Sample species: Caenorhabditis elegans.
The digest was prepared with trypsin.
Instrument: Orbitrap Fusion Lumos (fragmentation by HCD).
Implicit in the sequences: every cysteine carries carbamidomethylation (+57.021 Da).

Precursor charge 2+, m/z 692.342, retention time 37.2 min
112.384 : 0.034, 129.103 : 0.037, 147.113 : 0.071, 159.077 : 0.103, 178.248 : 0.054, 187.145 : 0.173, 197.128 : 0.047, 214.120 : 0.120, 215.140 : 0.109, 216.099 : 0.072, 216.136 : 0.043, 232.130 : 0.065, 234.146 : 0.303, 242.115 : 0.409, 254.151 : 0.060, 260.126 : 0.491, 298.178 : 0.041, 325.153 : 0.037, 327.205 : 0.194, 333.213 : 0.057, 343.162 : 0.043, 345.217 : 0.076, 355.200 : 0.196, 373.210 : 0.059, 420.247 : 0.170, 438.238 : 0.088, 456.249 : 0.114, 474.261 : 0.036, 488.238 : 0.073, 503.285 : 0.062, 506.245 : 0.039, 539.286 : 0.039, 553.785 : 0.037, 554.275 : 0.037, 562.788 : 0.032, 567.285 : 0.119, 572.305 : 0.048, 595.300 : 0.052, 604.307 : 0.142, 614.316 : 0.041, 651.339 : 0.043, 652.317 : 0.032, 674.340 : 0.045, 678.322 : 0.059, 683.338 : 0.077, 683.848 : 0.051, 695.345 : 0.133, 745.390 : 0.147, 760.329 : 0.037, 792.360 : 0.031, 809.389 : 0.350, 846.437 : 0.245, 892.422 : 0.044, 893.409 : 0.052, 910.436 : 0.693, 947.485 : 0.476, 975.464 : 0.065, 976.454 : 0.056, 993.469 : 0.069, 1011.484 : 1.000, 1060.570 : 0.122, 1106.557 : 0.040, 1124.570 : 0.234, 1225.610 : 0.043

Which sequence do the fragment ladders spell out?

Precursor m/z 692.342, charge 2+, neutral mass 1382.669 Da.

y ladder, starting at 19.018 for water plus a proton, read from the C-terminus:
y1 147.113: +128.095 = K
y2 234.146: +87.033 = S
y3 333.213: +99.067 = V
y4 420.247: +87.034 = S
y5 567.285: +147.038 = M(+15.99)
y6 695.345: +128.060 = Q
y7 809.389: +114.044 = N
y8 910.436: +101.047 = T
y9 1011.484: +101.048 = T
y10 1124.570: +113.086 = L/I
y11 1225.610: +101.040 = T
What remains between the final y ion and the whole peptide (MH+)? 158.07 = a gap that fits A + S, or G + T (order open)

b-ion series, N-terminus onward, starting at 1.007 (a proton):
b2 159.077: +158.070 = a gap that fits A + S, or G + T (order open)
b3 260.126: +101.049 = T
b4 373.210: +113.084 = L/I
b5 474.261: +101.051 = T

Putting the steps together: [gap 158.070]TLTTNQM[+15.9949]SVSK. This is not a full sequence. Mass does not tell L from I, so L stands for either.

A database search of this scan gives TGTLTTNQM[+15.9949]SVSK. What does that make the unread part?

TG accounts for the 158.070 gap (calc. 158.069).
Total: 1382.671 Da calculated, 1382.669 Da from the precursor.

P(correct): 0.99
Fragment ions:
mz,ion
129.103,y1-H2O
147.113,y1
159.077,b2
187.145,int. TL-CO
197.128,int. TL-H2O
215.140,int. TL
216.099,int. TN
216.136,y2-H2O
232.130,a3
234.146,y2
242.115,b3-H2O
260.126,b3
333.213,y3
345.217,a4
355.200,b4-H2O
373.210,b4
420.247,y4
456.249,b5-H2O
474.261,b5
503.285,y5-CH4SO
506.245,y9 2+
553.785,y10-H2O 2+
554.275,y10-NH3 2+
562.788,y10 2+
567.285,y5
604.307,y11-H2O 2+
678.322,y6-NH3
683.338,precursor-H2O 2+
695.345,y6
745.390,y7-CH4SO
792.360,y7-NH3
809.389,y7
846.437,y8-CH4SO
892.422,y8-H2O
893.409,y8-NH3
910.436,y8
947.485,y9-CH4SO
993.469,y9-H2O
1011.484,y9
1060.570,y10-CH4SO
1106.557,y10-H2O
1124.570,y10
1225.610,y11